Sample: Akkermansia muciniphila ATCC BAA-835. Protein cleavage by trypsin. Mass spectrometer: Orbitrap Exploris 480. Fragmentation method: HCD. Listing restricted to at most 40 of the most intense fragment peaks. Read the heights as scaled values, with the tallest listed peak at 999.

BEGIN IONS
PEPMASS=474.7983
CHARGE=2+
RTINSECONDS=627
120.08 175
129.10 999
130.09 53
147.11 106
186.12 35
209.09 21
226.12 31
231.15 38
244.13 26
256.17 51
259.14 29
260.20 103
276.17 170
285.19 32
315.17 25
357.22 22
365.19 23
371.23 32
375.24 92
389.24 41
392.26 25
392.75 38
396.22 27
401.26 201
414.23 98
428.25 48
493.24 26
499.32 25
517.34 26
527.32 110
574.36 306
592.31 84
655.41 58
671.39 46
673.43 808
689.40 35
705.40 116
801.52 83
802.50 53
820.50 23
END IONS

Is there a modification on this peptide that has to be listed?
No, none.

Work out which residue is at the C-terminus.
That is lysine (K).

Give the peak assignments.
147.11 -> y1; 260.20 -> y2; 389.24 -> y3; 517.34 -> y4; 574.36 -> y5; 673.43 -> y6; 801.52 -> y7; 401.26 -> y7++; 276.17 -> b2; 375.24 -> b3; 689.40 -> b6; 129.10 -> y1-H2O; 130.09 -> y1-NH3; 371.23 -> y3-H2O; 499.32 -> y4-H2O; 655.41 -> y6-H2O; 392.26 -> y7-H2O++; 392.75 -> y7-NH3++; 259.14 -> b2-NH3; 671.39 -> b6-H2O; 186.12 -> internal GK; 285.19 -> internal KVG; 315.17 -> internal GKE; 414.23 -> internal VGKE; 428.25 -> internal GKEL; 120.08 -> immonium F

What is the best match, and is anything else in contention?
#1 FKVGKELK 0.99
Likely co-fragmented peptide: DKLVQSMK/2 at m/z 474.76, with 244.13 -> b2; 365.19 -> y3; 493.24 -> y4; 592.31 -> y5; 705.40 -> y6